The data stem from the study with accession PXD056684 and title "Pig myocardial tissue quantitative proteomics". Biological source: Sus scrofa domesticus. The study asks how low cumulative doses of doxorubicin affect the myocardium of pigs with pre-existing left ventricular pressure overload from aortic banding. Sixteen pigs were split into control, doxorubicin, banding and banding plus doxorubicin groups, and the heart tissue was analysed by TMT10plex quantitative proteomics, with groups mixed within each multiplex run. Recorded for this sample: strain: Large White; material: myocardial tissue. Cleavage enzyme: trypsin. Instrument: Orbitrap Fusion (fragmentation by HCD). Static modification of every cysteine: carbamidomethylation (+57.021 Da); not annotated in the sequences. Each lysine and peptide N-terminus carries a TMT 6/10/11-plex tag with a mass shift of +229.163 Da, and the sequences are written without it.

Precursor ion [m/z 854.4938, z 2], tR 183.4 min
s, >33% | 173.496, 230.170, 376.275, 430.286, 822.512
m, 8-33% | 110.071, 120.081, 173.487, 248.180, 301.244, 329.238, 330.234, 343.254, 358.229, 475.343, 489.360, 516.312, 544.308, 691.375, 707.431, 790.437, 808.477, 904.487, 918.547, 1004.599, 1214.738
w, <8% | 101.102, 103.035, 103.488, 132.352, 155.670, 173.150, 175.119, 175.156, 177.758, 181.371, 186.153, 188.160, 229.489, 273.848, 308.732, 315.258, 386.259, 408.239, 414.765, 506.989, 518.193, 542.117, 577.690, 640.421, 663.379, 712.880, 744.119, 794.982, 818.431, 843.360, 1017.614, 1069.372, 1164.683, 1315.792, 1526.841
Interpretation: QWFVNITDVK [secure, 99%]
Calculated mass: 1706.9761 Da | Matched intensity: 41% | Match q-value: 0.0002 | Organism: Sus scrofa
Ions assigned:
376.275,y1 +K
475.343,y2 +V
918.547,y6
1017.614,y7 +V
1164.683,y8 +F
358.229,b1 +Q
544.308,b2 +W
691.375,b3 +F
790.437,b4 +V
904.487,b5 +N
330.234,a1
516.312,a2
663.379,a3
120.081,Imm-F
230.170,cleaved tag